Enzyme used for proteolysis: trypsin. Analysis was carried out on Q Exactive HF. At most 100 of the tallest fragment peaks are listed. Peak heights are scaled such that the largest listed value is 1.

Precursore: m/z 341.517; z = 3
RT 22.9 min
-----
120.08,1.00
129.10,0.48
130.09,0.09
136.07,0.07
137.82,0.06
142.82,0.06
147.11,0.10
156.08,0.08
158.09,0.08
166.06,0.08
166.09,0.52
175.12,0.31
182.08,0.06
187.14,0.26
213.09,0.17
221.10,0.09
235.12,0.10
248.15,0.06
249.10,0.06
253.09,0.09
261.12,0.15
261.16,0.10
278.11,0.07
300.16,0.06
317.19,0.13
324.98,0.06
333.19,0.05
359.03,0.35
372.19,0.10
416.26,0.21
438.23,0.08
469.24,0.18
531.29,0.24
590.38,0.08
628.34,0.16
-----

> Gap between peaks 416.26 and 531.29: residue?
They sit 115.03 apart, and that matches aspartate (D) (residue mass 115.03).

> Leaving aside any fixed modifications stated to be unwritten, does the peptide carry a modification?
The answer is no.

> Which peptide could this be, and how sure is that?
#1 KEHPDVAAR (prob. 0.99)

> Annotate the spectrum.
158.09: y1-NH3
175.12: y1
300.16: y3-NH3
317.19: y3
416.26: y4
531.29: y5
628.34: y6

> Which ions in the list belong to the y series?
y1, y3, y4, y5 and y6.

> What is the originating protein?
ATP-dependent RNA helicase dbp2 (dbp2, Q4X195, Aspergillus fumigatus), residues 87 to 95; it is shared, with other genes numbering 4.

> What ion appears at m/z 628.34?
The annotation at m/z 628.34 is y6, which stands for the last 6 residues (PDVAAR), charge 1+.

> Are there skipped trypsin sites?
1; cleavage was missed after K1.